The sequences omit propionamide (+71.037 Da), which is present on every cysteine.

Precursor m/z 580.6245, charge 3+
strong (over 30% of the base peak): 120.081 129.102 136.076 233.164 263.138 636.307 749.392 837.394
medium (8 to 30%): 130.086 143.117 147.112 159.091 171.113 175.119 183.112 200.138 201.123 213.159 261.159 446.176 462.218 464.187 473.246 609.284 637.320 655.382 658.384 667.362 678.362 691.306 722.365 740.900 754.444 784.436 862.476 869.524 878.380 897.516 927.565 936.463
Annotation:
  175.119 y1 +R
  473.246 y4 +NSP
  636.307 y5 +Y
  749.392 y6 +L
  862.476 y7 +L
  878.380 b9
  120.081 immonium F
  136.076 immonium Y
Likeliest peptide: TGDSFGELALLYNSPR - 0.90
Formula: C77H118N20O26; Intensity explained: 34%; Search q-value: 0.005; Protein match: Cyclic nucleotide-binding domain-containing protein (PANT1444_LOCUS20189, A0A7S0I3P2); Observed mass: 1738.852 Da

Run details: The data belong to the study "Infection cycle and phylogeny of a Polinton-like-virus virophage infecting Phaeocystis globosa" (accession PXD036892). Sample conditions: method: Q Exactive HF. Proteins were digested with trypsin. Fragmented using HCD.